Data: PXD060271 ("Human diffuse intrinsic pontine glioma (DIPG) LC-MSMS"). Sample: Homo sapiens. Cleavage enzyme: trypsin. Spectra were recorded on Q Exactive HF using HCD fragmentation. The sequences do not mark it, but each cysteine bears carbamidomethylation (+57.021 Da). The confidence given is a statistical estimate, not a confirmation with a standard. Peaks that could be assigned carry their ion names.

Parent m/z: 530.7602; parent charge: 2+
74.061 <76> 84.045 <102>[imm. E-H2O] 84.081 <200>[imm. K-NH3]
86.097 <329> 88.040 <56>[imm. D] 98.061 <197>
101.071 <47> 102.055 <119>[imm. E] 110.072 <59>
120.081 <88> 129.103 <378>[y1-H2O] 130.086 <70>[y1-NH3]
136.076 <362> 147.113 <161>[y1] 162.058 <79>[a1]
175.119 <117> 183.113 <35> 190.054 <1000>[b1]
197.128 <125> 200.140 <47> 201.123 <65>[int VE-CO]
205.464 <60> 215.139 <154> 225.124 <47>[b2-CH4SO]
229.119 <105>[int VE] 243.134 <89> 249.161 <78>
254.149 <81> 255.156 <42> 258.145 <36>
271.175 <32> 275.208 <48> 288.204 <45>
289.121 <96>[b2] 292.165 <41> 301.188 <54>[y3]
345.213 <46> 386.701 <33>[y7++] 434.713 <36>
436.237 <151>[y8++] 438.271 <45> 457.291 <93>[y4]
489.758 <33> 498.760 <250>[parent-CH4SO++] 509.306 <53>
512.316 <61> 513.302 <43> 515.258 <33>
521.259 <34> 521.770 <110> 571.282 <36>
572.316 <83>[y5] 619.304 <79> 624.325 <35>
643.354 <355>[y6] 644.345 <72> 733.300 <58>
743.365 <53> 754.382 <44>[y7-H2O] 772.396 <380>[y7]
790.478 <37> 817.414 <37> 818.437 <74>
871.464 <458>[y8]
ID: [+42.0106]-M[+15.9949]VEADRPGK
Assignment confidence: 99%
PTMs: acetylation on the N-terminus and oxidation on M1
Formula: C43H73N13O16S
Theoretical neutral mass: 1059.5019 Da
Matched intensity: 58%
Cleavages seen: 7 of 8
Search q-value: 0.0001
Observed mass: 1059.506 Da